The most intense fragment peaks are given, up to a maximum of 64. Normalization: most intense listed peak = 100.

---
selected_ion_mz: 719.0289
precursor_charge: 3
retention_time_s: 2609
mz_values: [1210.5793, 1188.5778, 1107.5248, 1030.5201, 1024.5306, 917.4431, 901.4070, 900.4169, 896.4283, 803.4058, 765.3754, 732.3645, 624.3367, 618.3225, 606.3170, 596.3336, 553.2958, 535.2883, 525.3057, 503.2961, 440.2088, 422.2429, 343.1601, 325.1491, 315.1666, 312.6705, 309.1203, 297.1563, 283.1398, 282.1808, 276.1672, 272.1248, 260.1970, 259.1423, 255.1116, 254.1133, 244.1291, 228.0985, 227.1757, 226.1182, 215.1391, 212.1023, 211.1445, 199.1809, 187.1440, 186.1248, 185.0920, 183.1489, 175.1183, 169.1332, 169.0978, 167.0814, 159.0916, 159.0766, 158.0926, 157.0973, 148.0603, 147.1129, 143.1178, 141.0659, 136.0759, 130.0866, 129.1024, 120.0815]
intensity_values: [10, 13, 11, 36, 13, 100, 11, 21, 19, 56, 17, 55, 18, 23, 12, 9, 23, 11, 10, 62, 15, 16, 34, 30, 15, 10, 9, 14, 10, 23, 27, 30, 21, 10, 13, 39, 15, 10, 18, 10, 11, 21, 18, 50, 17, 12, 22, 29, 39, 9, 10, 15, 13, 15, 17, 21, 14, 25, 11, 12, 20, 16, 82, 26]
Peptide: PSSAPLAGTANGTLNANDNITR (0.99)
Chemical formula: C88H147N29O34
Monoisotopic mass: 2154.0665 Da
Mass error: -0.8 ppm
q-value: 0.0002
Matched peaks:
  175.1183 y1
  276.1672 y2
  503.2961 y4
  618.3225 y5
  732.3645 y6
  803.4058 y7
  917.4431 y8
  1030.5201 y9
  1188.5778 y11
  185.0920 b2
  272.1248 b3
  343.1601 b4
  440.2088 b5
  553.2958 b6
  624.3367 b7
  158.0926 y1-NH3
  259.1423 y2-NH3
  186.1248 y3-H2O++
  900.4169 y8-NH3
  167.0814 b2-H2O
  254.1133 b3-H2O
  325.1491 b4-H2O
  535.2883 b6-H2O
  606.3170 b7-H2O
  1107.5248 b13-H2O
  157.0973 a2
  244.1291 a3
  315.1666 a4
  525.3057 a6
  141.0659 SA-H2O internal
  159.0766 SA internal
  169.0978 AP internal
  183.1489 PL-CO internal
  187.1440 TL-CO internal
  211.1445 PL internal
  215.1391 TL internal
  282.1808 APL internal

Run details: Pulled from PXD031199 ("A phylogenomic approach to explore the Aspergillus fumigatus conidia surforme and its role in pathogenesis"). Proteins were subjected to digestion with trypsin. Acquisition instrument: Q Exactive HF.